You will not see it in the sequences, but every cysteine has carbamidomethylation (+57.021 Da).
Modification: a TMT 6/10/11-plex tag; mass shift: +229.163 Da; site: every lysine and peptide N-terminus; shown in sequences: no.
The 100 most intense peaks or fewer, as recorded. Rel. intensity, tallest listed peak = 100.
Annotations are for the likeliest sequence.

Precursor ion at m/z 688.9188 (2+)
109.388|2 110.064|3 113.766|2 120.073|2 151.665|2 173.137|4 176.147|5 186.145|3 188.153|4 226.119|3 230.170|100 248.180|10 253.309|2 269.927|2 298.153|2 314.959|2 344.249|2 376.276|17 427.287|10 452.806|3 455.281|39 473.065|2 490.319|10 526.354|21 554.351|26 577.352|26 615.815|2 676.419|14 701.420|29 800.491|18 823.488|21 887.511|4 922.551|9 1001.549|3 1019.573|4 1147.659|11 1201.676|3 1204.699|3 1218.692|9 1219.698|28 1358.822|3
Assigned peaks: y1 +K at 376.276 | y2 +N at 490.319 | y3 +S at 577.352 | y4 +V at 676.419 | y5 +F at 823.488 | y6 +V at 922.551 | b2 +PQ at 455.281 | b3 +V at 554.351 | b4 +F at 701.420 | b5 +V at 800.491 | b6 +S at 887.511 | b7 +N at 1001.549 | a2 at 427.287 | a3 at 526.354 | cleaved tag at 230.170
Candidates, best first:
1. PQVFVSNK (99%)
Formula: C58[13C]8H107N13[15N]2O16
Share of listed intensity explained: 75%
Cleavages seen: 6 of 7
Species: Homo sapiens
Precursor neutral mass: 1375.823 Da
Stretches of unproven order: P1-Q2

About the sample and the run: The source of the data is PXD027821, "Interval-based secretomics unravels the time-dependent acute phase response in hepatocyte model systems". Sample from Homo sapiens. The sample: material: secretome (cell culture supernatant). The proteins were cleaved with trypsin. Spectra were acquired on Q Exactive.